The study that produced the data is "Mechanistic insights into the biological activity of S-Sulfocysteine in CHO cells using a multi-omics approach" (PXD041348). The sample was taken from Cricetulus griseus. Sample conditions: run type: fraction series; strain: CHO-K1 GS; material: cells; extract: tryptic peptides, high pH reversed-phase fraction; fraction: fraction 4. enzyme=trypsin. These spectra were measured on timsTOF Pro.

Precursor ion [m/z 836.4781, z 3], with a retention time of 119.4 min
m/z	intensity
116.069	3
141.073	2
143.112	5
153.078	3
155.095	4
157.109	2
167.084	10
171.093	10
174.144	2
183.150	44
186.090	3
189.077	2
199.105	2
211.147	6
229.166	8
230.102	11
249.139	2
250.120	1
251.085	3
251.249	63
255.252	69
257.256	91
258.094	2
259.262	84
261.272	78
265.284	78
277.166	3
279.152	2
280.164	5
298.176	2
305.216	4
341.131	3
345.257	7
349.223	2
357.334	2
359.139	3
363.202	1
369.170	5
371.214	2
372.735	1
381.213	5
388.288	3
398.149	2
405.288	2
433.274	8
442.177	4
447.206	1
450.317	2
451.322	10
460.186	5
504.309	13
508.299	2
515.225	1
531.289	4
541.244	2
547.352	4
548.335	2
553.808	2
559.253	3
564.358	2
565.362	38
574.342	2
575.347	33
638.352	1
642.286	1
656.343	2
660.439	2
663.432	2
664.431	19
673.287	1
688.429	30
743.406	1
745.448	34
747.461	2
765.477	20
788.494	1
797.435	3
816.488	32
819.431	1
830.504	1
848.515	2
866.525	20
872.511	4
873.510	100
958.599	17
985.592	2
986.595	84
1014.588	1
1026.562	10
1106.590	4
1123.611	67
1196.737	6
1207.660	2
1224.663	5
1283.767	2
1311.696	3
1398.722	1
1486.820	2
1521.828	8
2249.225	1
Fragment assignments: {"451.322": "y1", "565.362": "y2", "664.431": "y3", "765.477": "y4", "866.525": "y5", "1026.562": "y6", "1123.611": "y7", "1224.663": "y8", "1311.696": "y9", "656.343": "y9^2+", "1521.828": "y11", "433.274": "b1", "504.309": "b2", "575.347": "b3", "688.429": "b4", "745.448": "b5", "816.488": "b6", "873.510": "b7", "986.595": "b8", "1196.737": "b10", "1283.767": "b11", "548.335": "y2-NH3", "747.461": "y4-H2O", "848.515": "y5-H2O", "1106.590": "y7-NH3", "547.352": "a3", "660.439": "a4", "788.494": "a6", "958.599": "a8", "280.164": "internal-PIS-H2O", "298.176": "internal-PIS", "359.139": "internal-TPC[+57.0215]", "460.186": "internal-TPC[+57.0215]T", "559.253": "internal-PC[+57.0215]TTV", "305.216": "cleaved tag"}
Proposed peptide: [+304.2071]-QAALGAGLPISTPC[+57.0215]TTVNK[+304.2071]
Reliability: 99%
Modified residues: a TMTpro tag on the N-terminus, carbamidomethylation on C14 and a TMTpro tag on K19; Formula: C97[13C]14H189N25[15N]4O33S; Precursor mass error: +2.0 ppm; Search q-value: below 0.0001